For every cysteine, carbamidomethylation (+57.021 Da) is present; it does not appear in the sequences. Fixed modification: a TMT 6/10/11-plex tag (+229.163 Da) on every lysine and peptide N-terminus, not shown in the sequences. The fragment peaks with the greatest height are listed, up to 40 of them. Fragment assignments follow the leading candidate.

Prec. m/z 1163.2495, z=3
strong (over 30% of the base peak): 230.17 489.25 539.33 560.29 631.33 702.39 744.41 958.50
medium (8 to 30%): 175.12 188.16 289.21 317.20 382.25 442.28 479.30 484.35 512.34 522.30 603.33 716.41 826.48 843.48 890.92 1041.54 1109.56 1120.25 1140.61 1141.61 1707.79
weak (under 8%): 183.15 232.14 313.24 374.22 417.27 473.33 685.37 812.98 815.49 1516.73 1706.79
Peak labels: none made
Assignment: unassigned
Measured neutral mass: 3486.727 Da

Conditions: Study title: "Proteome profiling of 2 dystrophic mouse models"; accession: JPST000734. organism=Mus musculus. Sample conditions: strain: C57BL/6 background; material: tibialis anterior muscle; health: mixed: healthy and Duchenne muscular dystrophy models; time: 16 weeks of age; multiplexed genotypes: wild type, mdx, mdx52 (3 mice each); fraction: IEF fraction 28. The proteins were cleaved with trypsin. Spectra were recorded on Q Exactive using HCD fragmentation.